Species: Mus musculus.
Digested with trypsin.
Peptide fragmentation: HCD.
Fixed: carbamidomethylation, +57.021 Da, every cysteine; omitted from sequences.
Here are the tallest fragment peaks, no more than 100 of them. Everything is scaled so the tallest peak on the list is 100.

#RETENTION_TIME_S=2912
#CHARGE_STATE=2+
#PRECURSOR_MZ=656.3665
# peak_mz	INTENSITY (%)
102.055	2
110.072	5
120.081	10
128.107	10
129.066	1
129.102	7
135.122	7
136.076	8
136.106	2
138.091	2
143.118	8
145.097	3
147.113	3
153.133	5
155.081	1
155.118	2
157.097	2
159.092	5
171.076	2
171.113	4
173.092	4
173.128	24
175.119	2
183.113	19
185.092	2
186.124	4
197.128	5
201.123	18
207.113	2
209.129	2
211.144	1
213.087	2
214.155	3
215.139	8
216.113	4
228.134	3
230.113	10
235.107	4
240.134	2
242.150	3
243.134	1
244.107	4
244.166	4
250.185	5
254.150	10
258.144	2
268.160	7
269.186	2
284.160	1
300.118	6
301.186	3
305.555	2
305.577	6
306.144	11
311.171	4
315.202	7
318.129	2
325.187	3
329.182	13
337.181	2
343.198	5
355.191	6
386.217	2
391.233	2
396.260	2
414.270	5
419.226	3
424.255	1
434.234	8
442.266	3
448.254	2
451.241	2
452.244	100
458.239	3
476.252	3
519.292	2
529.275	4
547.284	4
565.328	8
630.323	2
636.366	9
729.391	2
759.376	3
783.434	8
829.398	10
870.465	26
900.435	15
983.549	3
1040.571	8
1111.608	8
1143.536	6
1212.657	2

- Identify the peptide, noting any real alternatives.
  VTAGISFAIPSDK(+6.02) (0.99)

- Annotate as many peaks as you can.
  120.081 (immonium F) | 129.066 (internal-AG) | 135.122 (y1-H2O) | 136.106 (y1-NH3) | 143.118 (internal-GI-CO) | 145.097 (internal-TA-CO) | 153.133 (y1) | 155.081 (internal-TA-H2O) | 157.097 (internal-PS-CO) | 171.113 (internal-GI) | 173.092 (internal-TA) | 173.128 (a2) | 183.113 (b2-H2O) | 185.092 (internal-PS) | 201.123 (b2) | 207.113 (internal-SF-CO) | 211.144 (internal-IP) | 230.113 (internal-TAG) | 235.107 (internal-SF) | 240.134 (internal-GIS-H2O) | 242.150 (internal-AGI) | 244.166 (a3) | 254.150 (b3-H2O) | 258.144 (internal-GIS) | 268.160 (y2) | 300.118 (internal-PSD) | 301.186 (a4) | 306.144 (internal-SFA) | 311.171 (b4-H2O) | 329.182 (b4) | 337.181 (y3-H2O) | 343.198 (internal-TAGI) | 355.191 (y3) | 414.270 (a5) | 419.226 (internal-ISFA) | 424.255 (b5-H2O) | 434.234 (y4-H2O) | 442.266 (b5) | 452.244 (y4) | 565.328 (y5) | 636.366 (y6) | 729.391 (b8-H2O) | 783.434 (y7) | 870.465 (y8) | 983.549 (y9) | 1040.571 (y10) | 1111.608 (y11) | 1212.657 (y12)

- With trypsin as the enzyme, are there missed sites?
  None were missed.